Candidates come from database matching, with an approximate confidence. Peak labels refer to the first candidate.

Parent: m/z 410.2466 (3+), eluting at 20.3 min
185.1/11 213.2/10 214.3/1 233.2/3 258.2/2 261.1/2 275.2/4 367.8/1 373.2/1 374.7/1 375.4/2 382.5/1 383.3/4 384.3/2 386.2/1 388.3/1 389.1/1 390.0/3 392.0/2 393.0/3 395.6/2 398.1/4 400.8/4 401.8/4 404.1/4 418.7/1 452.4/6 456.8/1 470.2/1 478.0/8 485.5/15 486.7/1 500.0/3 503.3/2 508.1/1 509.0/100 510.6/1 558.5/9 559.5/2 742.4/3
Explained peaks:
y9++ 509.0
y4-H2O 485.5
a2 185.1
b2 213.2
y10++ 558.5
b9++ 478.0
y8++ 452.4
y7++ 401.8
y2 275.2
y9-H2O++ 500.0
y2-NH3 258.2
Ranking:
1) IVLTGNKLDQK [0.99]
Elemental formula: C54H97N15O17
Mass error: -0.6 ppm
Share of listed intensity explained: 74%
Backbone bonds with an ion: 5 of 10
From protein: Large ribosomal subunit protein uL13 (rplM, A0AAC9W2N6)
Organism: Eubacterium limosum
Neutral mass: 1227.718 Da

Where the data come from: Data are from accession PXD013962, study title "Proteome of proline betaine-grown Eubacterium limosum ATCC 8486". The sample comes from Eubacterium limosum. Sample conditions: strain: ATCC 8486; material: cells; medium: defined medium with 50 mM proline betaine; treatment: growth substrate proline betaine. The peptides come from proteins digested with trypsin. Instrument = Orbitrap Fusion. Fragment masses are of low resolution, good to about 0.5 m/z.